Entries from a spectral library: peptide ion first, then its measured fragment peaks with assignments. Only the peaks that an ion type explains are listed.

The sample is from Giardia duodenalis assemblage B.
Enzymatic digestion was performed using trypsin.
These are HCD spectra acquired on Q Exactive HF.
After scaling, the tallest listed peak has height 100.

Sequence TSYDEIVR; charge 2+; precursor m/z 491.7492
72.082 25 immonium V
74.061 26 a1
84.045 8 immonium E-H2O
86.097 67 immonium L/I
102.056 5 immonium E
136.076 100 immonium Y
161.092 37 a2
175.119 30 y1
189.086 19 b2
215.138 6 int. EI-CO
243.134 6 int. EI
387.272 8 y3
516.312 17 y4
631.342 25 y5
794.403 29 y6
881.429 9 y7
Assignment confidence: 0.90

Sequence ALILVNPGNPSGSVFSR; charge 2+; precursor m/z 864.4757
120.081 4 immonium F
157.133 7 a2
175.119 7 y1
185.128 23 b2
185.164 5 int. LV-CO
199.181 5 int. LI-CO
213.159 5 int. LV
227.175 9 int. LI
269.124 7 int. NPG
298.212 58 b3
327.202 5 int. LVN
383.302 7 a4
409.222 5 y3
411.296 27 b4
510.368 6 b5
552.775 12 y11++
836.426 37 y8
950.464 6 y9
1007.488 11 y10
1087.508 4 y11-NH3
1104.543 100 y11
1201.569 6 y12-NH3
1218.585 63 y12
1317.654 24 y13
1430.734 8 y14
Assignment confidence: 0.99

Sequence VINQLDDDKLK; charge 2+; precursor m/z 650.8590
129.102 100 y1-H2O
130.086 13 y1-NH3
147.113 27 y1
185.165 98 a2
200.139 26 int. IN-CO
213.160 35 b2
228.135 9 int. IN
243.109 25 int. NQ
260.197 11 y2
327.203 8 b3
356.194 8 int. INQ
388.292 11 y3
503.320 7 y4
544.782 22 y9++
601.324 11 y10++
618.346 8 y5
642.346 9 precursor-NH3++
733.372 24 y6
846.457 32 y7
957.494 10 y8-NH3
974.513 8 y8
1071.540 11 y9-NH3
1088.560 48 y9
Assignment confidence: 0.99